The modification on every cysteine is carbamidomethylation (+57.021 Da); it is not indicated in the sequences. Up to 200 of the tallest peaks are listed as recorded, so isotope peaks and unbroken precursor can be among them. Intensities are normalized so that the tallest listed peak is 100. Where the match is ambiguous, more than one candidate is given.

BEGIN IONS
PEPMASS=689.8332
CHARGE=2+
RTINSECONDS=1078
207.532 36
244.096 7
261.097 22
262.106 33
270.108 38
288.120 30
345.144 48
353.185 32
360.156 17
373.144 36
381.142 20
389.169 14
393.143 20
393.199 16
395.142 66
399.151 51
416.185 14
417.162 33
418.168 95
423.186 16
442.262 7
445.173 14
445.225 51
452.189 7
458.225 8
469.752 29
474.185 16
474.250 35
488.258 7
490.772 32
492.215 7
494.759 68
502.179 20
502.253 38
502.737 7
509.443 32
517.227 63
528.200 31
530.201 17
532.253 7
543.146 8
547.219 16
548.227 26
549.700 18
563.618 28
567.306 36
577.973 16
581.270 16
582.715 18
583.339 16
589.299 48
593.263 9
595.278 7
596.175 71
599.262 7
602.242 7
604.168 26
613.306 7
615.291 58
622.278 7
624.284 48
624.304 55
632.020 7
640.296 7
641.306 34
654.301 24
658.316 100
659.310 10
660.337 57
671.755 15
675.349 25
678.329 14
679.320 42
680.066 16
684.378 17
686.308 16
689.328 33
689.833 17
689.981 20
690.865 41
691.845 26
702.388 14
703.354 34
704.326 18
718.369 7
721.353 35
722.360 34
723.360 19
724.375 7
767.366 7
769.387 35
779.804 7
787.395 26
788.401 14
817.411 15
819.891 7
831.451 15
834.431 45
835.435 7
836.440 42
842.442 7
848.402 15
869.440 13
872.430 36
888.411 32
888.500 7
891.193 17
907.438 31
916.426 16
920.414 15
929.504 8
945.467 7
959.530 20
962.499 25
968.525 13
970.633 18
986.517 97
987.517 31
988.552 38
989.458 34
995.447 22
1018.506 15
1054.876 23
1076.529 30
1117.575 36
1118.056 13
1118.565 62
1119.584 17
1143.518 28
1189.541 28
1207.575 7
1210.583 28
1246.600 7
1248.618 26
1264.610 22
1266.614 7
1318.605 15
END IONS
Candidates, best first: {"ATDEQLKTVMEN": "99%"}
Calculated monoisotopic mass: 1377.6446 Da
Error: +5.3 ppm
Explained intensity: 27%
Measured neutral mass: 1377.652 Da
Peak labels: 658.32 is b6 | 986.52 is b9 | 615.29 is b11-NH3(2+) | 399.15 is b4-H2O | 834.43 is y7 | 270.11 is b3-H2O | 1117.58 is b10 | 721.35 is y6 | 769.39 is b7-NH3 | 703.35 is y6-H2O | 262.11 is y2 | 417.16 is b4 | 528.20 is b5-NH3 | 987.52 is b9 M+1 | 288.12 is b3 | 1189.54 is y10-NH3 | 962.50 is y8 | 654.30 is y11(2+) | 393.14 is y3 | 704.33 is y6-NH3 | 689.83 is precursor(2+) | 474.19 is internal-TDEQ | 817.41 is y7-NH3 | 389.17 is a4 | 869.44 is b8-H2O | 968.53 is b9-H2O | 593.26 is y5 | 244.10 is y2-H2O | 595.28 is y10-NH3(2+) | 492.22 is y4 | 640.30 is b6-H2O | 835.44 is y7 M+1 | 945.47 is y8-NH3 | 1246.60 is b11

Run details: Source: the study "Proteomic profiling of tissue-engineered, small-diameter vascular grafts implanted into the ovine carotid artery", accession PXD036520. Sample organism: Ovis aries. The sample was digested using trypsin. Recorded on timsTOF Pro.